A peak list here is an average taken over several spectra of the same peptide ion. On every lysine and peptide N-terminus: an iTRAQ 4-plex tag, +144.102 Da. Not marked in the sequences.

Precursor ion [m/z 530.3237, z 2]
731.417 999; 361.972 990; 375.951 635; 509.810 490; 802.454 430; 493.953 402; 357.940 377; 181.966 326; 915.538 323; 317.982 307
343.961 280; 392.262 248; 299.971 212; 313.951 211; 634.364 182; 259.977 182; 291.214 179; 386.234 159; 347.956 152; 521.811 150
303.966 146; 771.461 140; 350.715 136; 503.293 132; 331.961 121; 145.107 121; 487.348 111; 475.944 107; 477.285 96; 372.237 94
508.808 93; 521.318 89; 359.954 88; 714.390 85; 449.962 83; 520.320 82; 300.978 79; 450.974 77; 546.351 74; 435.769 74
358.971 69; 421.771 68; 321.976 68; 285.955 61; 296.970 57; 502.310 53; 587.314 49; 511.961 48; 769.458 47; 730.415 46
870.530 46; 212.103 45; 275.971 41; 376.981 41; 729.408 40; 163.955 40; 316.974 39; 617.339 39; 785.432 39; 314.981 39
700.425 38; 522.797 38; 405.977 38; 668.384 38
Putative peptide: LAPNQTK
Confidence: 0.99
Cleavages seen: 6 of 6
Ions assigned:
731.417 999 y5; 361.972 990 none; 375.951 635 none; 509.810 490 none; 802.454 430 y6; 493.953 402 none; 357.940 377 none; 181.966 326 none; 915.538 323 none; 317.982 307 none
343.961 280 none; 392.262 248 y2; 299.971 212 none; 313.951 211 none; 634.364 182 y4; 259.977 182 none; 291.214 179 y1; 386.234 159 none; 347.956 152 none; 521.811 150 p-NH3²⁺
303.966 146 none; 771.461 140 none; 350.715 136 none; 503.293 132 y3-NH3; 331.961 121 none; 145.107 121 cleaved tag; 487.348 111 none; 475.944 107 none; 477.285 96 none; 372.237 94 none
508.808 93 none; 521.318 89 p-H2O²⁺; 359.954 88 none; 714.390 85 y5-NH3; 449.962 83 none; 520.320 82 y3; 300.978 79 none; 450.974 77 none; 546.351 74 none; 435.769 74 none
358.971 69 none; 421.771 68 none; 321.976 68 none; 285.955 61 none; 296.970 57 none; 502.310 53 y3-H2O; 587.314 49 none; 511.961 48 none; 769.458 47 none; 730.415 46 none
870.530 46 none; 212.103 45 none; 275.971 41 none; 376.981 41 none; 729.408 40 none; 163.955 40 none; 316.974 39 none; 617.339 39 y4-NH3; 785.432 39 y6-NH3; 314.981 39 none
700.425 38 none; 522.797 38 none; 405.977 38 none; 668.384 38 b5

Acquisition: Sample from Plasmodium falciparum. Spectra were acquired by HCD fragmentation.